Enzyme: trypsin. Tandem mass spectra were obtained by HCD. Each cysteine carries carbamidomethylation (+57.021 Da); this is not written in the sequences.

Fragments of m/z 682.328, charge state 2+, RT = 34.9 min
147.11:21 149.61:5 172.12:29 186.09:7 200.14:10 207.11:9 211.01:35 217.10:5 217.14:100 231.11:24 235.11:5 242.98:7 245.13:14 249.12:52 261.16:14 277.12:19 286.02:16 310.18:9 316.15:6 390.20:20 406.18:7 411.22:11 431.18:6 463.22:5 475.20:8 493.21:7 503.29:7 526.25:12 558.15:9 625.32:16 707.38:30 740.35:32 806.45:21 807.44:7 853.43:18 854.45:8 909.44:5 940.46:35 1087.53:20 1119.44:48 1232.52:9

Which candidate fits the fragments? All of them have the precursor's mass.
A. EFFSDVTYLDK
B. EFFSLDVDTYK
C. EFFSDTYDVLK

B; EFFSLDVDTYK. How many b and y ions does each candidate match? 5 for A, 10 for B and 5 for C.

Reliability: 0.99
Explained peaks: {"y1": 147.11, "y2": 310.18, "y3": 411.22, "y4": 526.25, "y5": 625.32, "y6": 740.35, "y7": 853.43, "y8": 940.46, "y9": 1087.53, "b2": 277.12, "b3-H2O": 406.18, "b4-H2O": 493.21, "a2": 249.12, "internal SLD": 316.15, "internal DVDT": 431.18, "internal FSLD": 463.22}